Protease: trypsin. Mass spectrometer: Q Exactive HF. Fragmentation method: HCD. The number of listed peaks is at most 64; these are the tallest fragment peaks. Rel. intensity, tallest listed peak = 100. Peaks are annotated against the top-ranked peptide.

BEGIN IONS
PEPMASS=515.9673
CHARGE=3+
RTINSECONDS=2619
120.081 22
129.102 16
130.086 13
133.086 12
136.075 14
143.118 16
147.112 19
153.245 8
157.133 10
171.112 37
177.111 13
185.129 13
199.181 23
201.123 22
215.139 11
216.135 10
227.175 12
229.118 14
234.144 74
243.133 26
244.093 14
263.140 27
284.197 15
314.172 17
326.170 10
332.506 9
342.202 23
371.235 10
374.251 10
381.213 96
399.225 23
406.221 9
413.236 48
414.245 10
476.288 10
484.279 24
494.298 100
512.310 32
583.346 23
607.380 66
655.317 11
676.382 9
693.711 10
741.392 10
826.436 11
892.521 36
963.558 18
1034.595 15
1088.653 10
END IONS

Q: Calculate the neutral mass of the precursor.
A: In daltons, 1544.880, from (m/z − 1.00728) × 3.

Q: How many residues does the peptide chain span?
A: Residue count: 15.

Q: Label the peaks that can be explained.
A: y1 +K (147.112), y2 +S (234.144), y3 +F (381.213), y4 +I (494.298), y5 +I (607.380), y8 +GDL (892.521), y9 +A (963.558), y10 +A (1034.595), b2 +VA (171.112), b3 +L (284.197), b4 +E (413.236), b5 +V (512.310), b6 +A (583.346), b9 +AGD (826.436), y1-H2O (129.102), y1-NH3 (130.086), y2-H2O (216.135), y4-H2O (476.288), a2 (143.118), int(AL-CO) (157.133), int(AL) (185.129), int(LI-CO) (199.181), int(EV-CO) (201.123), int(LE-CO) (215.139), int(LI) (227.175), int(EV) (229.118), int(LE) (243.133), int(AGD) (244.093), int(ALE) (314.172), int(LEV) (342.202), int(GDLI) (399.225), imm(F) (120.081)

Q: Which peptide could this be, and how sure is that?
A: VALEVAAGDLIIFSK - firm, 99%

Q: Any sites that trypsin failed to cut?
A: None.